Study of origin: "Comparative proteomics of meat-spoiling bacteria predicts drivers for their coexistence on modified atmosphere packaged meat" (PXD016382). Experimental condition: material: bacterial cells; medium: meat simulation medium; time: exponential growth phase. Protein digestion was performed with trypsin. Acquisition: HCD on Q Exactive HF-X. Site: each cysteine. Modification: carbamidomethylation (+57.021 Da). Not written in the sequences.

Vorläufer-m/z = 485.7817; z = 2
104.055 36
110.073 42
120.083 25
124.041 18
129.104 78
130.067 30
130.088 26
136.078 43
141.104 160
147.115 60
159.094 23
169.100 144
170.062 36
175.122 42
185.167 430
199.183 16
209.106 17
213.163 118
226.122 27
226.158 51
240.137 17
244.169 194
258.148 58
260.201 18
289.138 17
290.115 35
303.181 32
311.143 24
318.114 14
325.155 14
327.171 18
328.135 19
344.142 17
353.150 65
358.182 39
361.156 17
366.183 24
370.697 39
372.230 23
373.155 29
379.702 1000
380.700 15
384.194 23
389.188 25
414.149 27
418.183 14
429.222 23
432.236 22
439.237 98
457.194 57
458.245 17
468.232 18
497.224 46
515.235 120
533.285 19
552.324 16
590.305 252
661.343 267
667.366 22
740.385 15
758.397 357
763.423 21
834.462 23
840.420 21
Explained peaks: 104.055: imm M | 129.104: y1-H2O | 130.088: y1-NH3 | 141.104: internal PA-CO | 147.115: y1 | 169.100: internal PA | 185.167: a2 | 213.163: b2 | 226.122: internal PAG | 226.158: y2-H2O | 244.169: y2 | 327.171: internal PAGT | 358.182: y3-NH3 | 370.697: y8-H2O++ | 379.702: y8++ | 384.194: internal PAGTG | 432.236: y4 | 515.235: internal PAGTGM | 533.285: y5 | 590.305: y6 | 661.343: y7 | 740.385: y8-H2O | 758.397: y8
Ranking:
1. LVPAGTGMPK [99%]
Mods: none; Calculated monoisotopic mass: 969.5317 Da; Precursor mass error: +17.6 ppm; Protein match: DNA-directed RNA polymerase subunit beta' (rpoC, A0A1D2KGW4); Residues: 1170-1179; Measured neutral mass: 969.549 Da; Order not fixed by the main ion series: L1-V2, G7-M8